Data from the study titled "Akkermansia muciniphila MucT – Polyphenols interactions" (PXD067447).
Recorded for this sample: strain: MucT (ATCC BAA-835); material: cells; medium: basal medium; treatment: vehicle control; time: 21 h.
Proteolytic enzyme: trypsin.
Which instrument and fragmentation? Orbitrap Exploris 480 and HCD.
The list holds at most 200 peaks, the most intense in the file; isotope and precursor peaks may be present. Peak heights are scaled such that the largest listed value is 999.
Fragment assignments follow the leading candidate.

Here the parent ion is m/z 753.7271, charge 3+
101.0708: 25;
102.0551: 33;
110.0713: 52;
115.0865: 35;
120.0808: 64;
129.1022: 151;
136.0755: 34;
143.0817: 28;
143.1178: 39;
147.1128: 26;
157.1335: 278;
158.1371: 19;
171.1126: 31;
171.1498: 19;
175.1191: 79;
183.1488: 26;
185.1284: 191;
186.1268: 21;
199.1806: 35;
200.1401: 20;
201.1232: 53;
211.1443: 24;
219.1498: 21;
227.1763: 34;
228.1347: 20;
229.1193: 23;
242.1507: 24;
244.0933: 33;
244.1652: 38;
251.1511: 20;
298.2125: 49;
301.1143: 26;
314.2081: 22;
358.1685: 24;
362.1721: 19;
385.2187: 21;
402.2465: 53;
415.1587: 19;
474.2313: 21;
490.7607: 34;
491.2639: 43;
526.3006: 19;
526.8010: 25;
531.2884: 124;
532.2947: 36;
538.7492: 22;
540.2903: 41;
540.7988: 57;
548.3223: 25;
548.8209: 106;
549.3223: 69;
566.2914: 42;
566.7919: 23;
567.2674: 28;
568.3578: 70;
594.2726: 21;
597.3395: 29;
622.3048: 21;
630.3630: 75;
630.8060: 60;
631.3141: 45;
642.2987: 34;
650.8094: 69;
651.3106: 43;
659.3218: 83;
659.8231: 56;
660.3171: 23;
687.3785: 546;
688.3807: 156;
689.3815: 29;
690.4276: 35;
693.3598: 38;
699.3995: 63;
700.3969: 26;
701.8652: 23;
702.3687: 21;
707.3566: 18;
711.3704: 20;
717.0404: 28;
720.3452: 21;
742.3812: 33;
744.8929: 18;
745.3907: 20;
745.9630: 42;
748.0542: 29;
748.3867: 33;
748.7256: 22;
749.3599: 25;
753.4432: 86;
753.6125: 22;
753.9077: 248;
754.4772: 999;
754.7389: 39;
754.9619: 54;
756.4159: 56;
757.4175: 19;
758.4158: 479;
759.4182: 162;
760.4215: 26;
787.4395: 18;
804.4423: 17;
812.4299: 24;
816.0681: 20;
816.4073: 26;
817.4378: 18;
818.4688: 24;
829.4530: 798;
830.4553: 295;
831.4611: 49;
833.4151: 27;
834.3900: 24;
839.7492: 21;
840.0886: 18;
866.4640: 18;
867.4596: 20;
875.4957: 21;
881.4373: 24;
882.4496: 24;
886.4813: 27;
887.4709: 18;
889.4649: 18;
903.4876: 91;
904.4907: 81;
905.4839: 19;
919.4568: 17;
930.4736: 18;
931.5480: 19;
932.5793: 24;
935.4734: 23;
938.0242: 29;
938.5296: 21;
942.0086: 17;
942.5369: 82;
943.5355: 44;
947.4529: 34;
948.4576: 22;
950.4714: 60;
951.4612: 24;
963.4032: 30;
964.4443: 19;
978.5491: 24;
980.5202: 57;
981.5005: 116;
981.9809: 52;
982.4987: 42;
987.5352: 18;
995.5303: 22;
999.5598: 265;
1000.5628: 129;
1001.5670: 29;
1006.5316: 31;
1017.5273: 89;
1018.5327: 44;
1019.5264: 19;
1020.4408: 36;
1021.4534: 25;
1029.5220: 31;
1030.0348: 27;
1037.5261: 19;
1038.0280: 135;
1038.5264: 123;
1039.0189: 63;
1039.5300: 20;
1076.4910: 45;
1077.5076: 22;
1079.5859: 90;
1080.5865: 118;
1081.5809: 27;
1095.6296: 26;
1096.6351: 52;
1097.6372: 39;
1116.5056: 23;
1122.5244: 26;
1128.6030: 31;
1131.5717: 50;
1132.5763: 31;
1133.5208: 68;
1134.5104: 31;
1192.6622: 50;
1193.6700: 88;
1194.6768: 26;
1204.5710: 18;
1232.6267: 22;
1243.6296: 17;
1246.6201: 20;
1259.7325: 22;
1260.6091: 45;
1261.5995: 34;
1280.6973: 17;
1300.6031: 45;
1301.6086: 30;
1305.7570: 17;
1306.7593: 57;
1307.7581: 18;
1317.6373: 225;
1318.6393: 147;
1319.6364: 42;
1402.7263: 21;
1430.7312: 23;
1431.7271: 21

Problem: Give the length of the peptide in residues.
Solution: Residue count: 21.

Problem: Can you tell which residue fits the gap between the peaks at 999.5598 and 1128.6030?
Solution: With a residue mass of 129.0426, glutamate (E) matches the gap of 129.0432.

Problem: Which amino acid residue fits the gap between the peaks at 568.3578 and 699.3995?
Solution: Peak-to-peak difference 131.0417; matches methionine (M), residue mass 131.0405.

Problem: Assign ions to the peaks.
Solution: imm E 102.0551, int(AA-CO) 115.0865, imm F 120.0808, int(AA) 143.0817, int(GI-CO) 143.1178, a2 157.1335, a2 isotope 158.1371, int(GI) 171.1126, y1 175.1191, b2 185.1284, int(II-CO) 199.1806, int(IN-CO) 200.1401, int(VE-CO) 201.1232, int(II) 227.1763, int(IN) 228.1347, int(VE) 229.1193, int(GIA) 242.1507, int(NE) 244.0933, b3 298.2125, int(NEG) 301.1143, y3-NH3 385.2187, y3 402.2465, int(NNEG) 415.1587, y4 531.2884, y4 isotope 532.2947, b10++ 566.2914, b10++ isotope 566.7919, b5 568.3578, y5 630.3630, b11++ 630.8060, b12-NH3++ 650.8094, b12-NH3++ isotope 651.3106, b12++ 659.3218, b12++ isotope 659.8231, y6 687.3785, y6 isotope 688.3807, y6 2nd isotope 689.3815, b6 699.3995, b6 isotope 700.3969, b13-NH3++ 707.3566, b14-H2O++ 742.3812, prec-NH3+++ 748.0542, prec-NH3+++ isotope 748.3867, prec-NH3+++ 2nd isotope 748.7256, b7 756.4159, b7 isotope 757.4175, y7 758.4158, y7 isotope 759.4182, y7 2nd isotope 760.4215, y8-NH3 812.4299, y8 829.4530, y8 isotope 830.4553, y8 2nd isotope 831.4611, a8 875.4957, b8 903.4876, b8 isotope 904.4907, y9 942.5369, y9 isotope 943.5355, y10 999.5598, y10 isotope 1000.5628, y10 2nd isotope 1001.5670, b9 1017.5273, b9 isotope 1018.5327, y19-NH3++ 1029.5220, y19++ 1038.0280, y19++ isotope 1038.5264, y19++ 2nd isotope 1039.0189, y11 1128.6030, b10 1131.5717, b10 isotope 1132.5763, a11 1232.6267, b11 1260.6091, b12-NH3 1300.6031, b12-NH3 isotope 1301.6086, b12 1317.6373, b12 isotope 1318.6393, b12 2nd isotope 1319.6364, a13 1402.7263, b13 1430.7312, b13 isotope 1431.7271

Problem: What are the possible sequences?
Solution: AIINRMGFNNEGIAAGVENIR
ID confidence: near certain, 99%
Other possibilities: n/a

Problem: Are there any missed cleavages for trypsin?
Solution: 1 found, after R5.